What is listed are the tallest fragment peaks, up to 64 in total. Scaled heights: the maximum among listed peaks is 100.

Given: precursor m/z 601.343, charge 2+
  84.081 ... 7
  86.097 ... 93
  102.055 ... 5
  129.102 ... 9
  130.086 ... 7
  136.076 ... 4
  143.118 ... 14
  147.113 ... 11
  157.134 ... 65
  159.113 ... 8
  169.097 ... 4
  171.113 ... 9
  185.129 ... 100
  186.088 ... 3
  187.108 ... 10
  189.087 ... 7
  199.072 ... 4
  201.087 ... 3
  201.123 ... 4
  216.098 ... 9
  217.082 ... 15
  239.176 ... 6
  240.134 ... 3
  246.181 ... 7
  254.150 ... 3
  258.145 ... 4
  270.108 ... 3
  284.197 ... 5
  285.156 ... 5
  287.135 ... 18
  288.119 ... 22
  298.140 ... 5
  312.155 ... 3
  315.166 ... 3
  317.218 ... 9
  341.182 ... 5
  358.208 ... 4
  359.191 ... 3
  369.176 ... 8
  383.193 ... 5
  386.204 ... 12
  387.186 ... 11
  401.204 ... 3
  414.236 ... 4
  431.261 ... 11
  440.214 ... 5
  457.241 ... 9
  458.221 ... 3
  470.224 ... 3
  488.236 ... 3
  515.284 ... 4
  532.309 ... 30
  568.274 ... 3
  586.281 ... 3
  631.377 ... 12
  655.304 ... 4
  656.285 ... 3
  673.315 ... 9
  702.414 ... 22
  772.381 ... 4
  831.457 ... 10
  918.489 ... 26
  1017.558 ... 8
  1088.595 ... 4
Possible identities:
- IAVSEAVTNAVK (99%)
Molecular formula: C52H92N14O18; Theoretical neutral mass: 1200.6714 Da; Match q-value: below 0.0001
Fragment ions:
ion	m/z
y1 +K	147.113
y2 +V	246.181
y3 +A	317.218
y4 +N	431.261
y5 +T	532.309
y6 +V	631.377
y7 +A	702.414
y8 +E	831.457
y9 +S	918.489
y10 +V	1017.558
y11 +A	1088.595
b2 +IA	185.129
b3 +V	284.197
y1-H2O	129.102
y1-NH3	130.086
y4-NH3	414.236
y5-NH3	515.284
a2	157.134
int(AV-CO)	143.118
int(VS-CO)	159.113
int(VS-H2O)	169.097
int(AV)	171.113
int(NA)	186.088
int(VS)	187.108
int(SE-CO)	189.087
int(SE-H2O)	199.072
int(EA)	201.087
int(VT)	201.123
int(TN)	216.098
int(SE)	217.082
int(AVS-H2O)	240.134
int(AVS)	258.145
int(SEA-H2O)	270.108
int(NAV)	285.156
int(TNA)	287.135
int(SEA)	288.119
int(VTN)	315.166
int(AVTN)	386.204
int(AVSE)	387.186
int(EAVT)	401.204
K-NH3 immonium	84.081
L/I immonium	86.097
E immonium	102.055

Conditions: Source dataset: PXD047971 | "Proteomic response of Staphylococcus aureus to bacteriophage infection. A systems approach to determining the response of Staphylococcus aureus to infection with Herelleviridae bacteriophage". In terms of species, the sample is from Staphylococcus aureus. Cells were lysed with lysostaphin and deoxycholate, reduced with TCEP, alkylated with chloroacetamide, precipitated with chloroform-methanol, digested with trypsin and desalted on C18. Analysis was by nanoLC reversed-phase C18 on a Q Exactive HF-X with nano-ESI. Conditions of this sample: strain: SA191REV (sequence type 239); material: cells; medium: LB. Protein cleavage by trypsin.